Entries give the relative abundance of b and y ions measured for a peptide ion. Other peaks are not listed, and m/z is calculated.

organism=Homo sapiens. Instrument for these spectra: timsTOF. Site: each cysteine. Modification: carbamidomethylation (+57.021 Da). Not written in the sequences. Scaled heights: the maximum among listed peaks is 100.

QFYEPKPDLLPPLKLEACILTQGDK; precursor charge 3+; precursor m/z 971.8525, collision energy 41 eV
276.134: 30 "b2" / 319.161: 77 "y3" / 548.267: 59 "y5" / 568.240: 43 "b4" / 616.322: 100 "b10^2"
661.352: 44 "y6" / 793.435: 20 "y14^2" / 841.961: 79 "y15^2" / 890.506: 56 "b15^2" / 934.466: 25 "y8"
955.045: 45 "y17^2" / 1070.561: 62 "b18^2" / 1173.659: 33 "y21^2" / 1231.636: 38 "b10"

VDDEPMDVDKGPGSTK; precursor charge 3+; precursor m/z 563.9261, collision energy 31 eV
215.103: 23 "b2" / 330.130: 40 "b3" / 335.193: 29 "y3" / 444.743: 35 "y9^2" / 489.267: 52 "y5"
502.256: 26 "y10^2" / 546.288: 33 "y6" / 556.225: 33 "b5" / 567.777: 33 "y11^2" / 616.303: 100 "y12^2"
674.383: 24 "y7" / 680.824: 23 "y13^2" / 687.265: 18 "b6" / 738.338: 32 "y14^2" / 789.410: 18 "y8"
795.851: 34 "y15^2" / 802.292: 28 "b7" / 888.479: 17 "y9" / 1003.505: 40 "y10" / 1134.546: 31 "y11"
1231.599: 11 "y12"

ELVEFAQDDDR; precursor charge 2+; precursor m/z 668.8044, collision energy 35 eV
243.134: 53 "b2" / 290.146: 69 "y2" / 342.202: 8 "b3" / 405.173: 50 "y3" / 471.245: 72 "b4"
520.200: 76 "y4" / 618.313: 18 "b5" / 648.258: 80 "y5" / 689.350: 77 "b6" / 719.295: 83 "y6"
866.364: 100 "y7" / 995.406: 85 "y8" / 1094.475: 93 "y9"

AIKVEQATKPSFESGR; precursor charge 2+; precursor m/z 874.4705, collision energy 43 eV
232.140: 76 "y2" / 319.172: 71 "y3" / 412.292: 64 "b4" / 541.334: 63 "b5" / 595.283: 64 "y5"
669.393: 100 "b6" / 682.315: 70 "y6" / 740.430: 71 "b7" / 779.368: 80 "y7" / 841.478: 74 "b8"
907.463: 29 "y8" / 969.573: 64 "b9" / 1008.511: 62 "y9" / 1079.548: 70 "y10" / 1207.607: 40 "y11"
1336.649: 79 "y12"

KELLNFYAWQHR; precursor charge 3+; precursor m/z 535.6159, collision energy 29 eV
312.178: 40 "y2" / 440.236: 42 "y3" / 484.313: 20 "b4" / 504.246: 36 "y7^2" / 598.356: 16 "b5"
626.316: 100 "y4" / 697.353: 81 "y5" / 745.424: 40 "b6" / 860.416: 24 "y6" / 908.488: 18 "b7"
979.525: 16 "b8" / 1007.485: 4 "y7" / 1121.528: 18 "y8"

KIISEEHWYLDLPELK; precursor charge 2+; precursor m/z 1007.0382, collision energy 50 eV
442.302: 19 "b4" / 486.292: 100 "y4" / 571.345: 36 "b5" / 599.376: 37 "y5" / 714.403: 71 "y6"
837.446: 31 "b7" / 1023.526: 46 "b8" / 1414.700: 19 "b11"

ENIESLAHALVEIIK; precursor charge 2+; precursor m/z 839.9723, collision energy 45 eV
244.093: 64 "b2" / 357.177: 73 "b3" / 373.281: 45 "y3" / 486.219: 45 "b4" / 502.324: 40 "y4"
573.251: 100 "b5" / 714.476: 61 "y6" / 785.513: 30 "y7" / 922.572: 26 "y8" / 993.609: 28 "y9"
1177.621: 28 "b11" / 1306.664: 12 "b12" / 1419.748: 45 "b13"

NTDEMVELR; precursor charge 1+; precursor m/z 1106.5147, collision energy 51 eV
288.203: 80 "y2" / 417.246: 100 "y3" / 460.167: 85 "b4" / 776.397: 98 "y6" / 819.319: 88 "b7"

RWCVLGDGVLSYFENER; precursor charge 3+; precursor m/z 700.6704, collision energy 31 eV
418.204: 49 "y3" / 522.258: 100 "b9^2" / 578.800: 64 "b10^2" / 602.287: 47 "b4" / 694.315: 22 "y5"
715.371: 39 "b5" / 857.379: 79 "y6" / 887.419: 55 "b7" / 944.411: 48 "y7" / 944.441: 72 "b8"
1043.509: 36 "b9" / 1057.495: 26 "y8"

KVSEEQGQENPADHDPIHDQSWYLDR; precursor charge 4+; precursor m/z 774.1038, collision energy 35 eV
573.288: 48 "b5" / 701.346: 24 "b6" / 752.373: 41 "y5" / 775.348: 80 "b14^2" / 841.390: 100 "y13^2"
881.387: 60 "b16^2" / 898.903: 79 "y14^2" / 934.422: 52 "y15^2" / 937.929: 95 "b17^2" / 967.463: 31 "y7"
982.948: 59 "y16^2" / 1015.469: 58 "b9" / 1082.490: 33 "y8" / 1219.549: 49 "y9"

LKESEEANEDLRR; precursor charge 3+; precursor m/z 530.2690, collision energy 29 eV
222.656: 10 "y3^2" / 371.229: 21 "b3" / 437.230: 34 "y7^2" / 444.304: 30 "y3" / 501.752: 39 "y8^2"
559.331: 16 "y4" / 566.273: 21 "y9^2" / 609.789: 40 "y10^2" / 674.310: 100 "y11^2" / 688.374: 15 "y5"
738.358: 34 "y12^2" / 802.417: 4 "y6" / 873.454: 8 "y7" / 901.426: 17 "b8"